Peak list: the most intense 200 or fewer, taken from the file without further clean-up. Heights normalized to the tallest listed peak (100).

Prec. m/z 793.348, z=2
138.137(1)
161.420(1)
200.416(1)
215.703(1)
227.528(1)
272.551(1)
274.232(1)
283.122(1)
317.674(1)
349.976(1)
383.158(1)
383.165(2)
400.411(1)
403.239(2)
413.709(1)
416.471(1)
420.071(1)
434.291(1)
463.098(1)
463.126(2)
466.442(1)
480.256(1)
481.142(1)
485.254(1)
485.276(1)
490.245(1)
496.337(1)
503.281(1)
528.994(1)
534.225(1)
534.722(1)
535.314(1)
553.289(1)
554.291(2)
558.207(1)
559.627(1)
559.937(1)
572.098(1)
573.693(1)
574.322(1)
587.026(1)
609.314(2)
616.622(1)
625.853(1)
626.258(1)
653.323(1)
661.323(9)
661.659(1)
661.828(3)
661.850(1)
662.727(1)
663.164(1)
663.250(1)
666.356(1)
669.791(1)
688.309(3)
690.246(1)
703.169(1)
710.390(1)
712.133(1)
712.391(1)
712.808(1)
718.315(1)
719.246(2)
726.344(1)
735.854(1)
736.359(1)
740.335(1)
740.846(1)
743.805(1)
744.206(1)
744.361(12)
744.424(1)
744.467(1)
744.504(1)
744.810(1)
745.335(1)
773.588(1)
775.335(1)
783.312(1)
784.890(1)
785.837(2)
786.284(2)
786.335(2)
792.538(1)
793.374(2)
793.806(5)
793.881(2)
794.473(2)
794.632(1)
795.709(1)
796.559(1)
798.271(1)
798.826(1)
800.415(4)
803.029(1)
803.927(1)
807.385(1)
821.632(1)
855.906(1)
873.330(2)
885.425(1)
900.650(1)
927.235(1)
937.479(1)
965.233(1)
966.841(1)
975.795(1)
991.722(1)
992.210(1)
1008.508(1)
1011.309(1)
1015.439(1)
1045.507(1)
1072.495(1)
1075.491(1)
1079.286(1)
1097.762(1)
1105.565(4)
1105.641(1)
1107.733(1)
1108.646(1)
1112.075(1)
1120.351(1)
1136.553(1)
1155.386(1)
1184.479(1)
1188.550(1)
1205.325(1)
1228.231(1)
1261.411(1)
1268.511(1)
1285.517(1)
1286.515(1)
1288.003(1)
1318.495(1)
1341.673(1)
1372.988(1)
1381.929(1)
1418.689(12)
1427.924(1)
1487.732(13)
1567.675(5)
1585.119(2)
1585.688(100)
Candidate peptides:
* S(ph)PSEPAHPEATTPGK (prob. 0.90)
Modifications: phosphorylation on S1
Calculated monoisotopic mass: 1584.6821 Da
Matched intensity: 62%
Fragment assignments:
1585.688	prec
744.361	prec-H3PO4++
1418.689	y14
661.323	y13++
800.415	y8
1105.565	y11
688.309	b7-H3PO4
661.828	y13++ iso1
786.284	b7
463.126	b4-H2O
383.158	b4-H3PO4
937.479	y9
1285.517	b12
1286.515	b12 iso1
574.322	y6
485.276	y5-H2O
503.281	y5
1008.508	y10
553.289	y11++

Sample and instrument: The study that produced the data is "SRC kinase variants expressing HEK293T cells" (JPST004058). Sample: Homo sapiens. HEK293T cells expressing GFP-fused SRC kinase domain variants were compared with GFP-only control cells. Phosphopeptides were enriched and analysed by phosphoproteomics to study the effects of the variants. Experimental condition: strain: HEK293T; material: cell lysate; extract: TiO2 phosphopeptide enrichment. Cleavage enzyme: trypsin.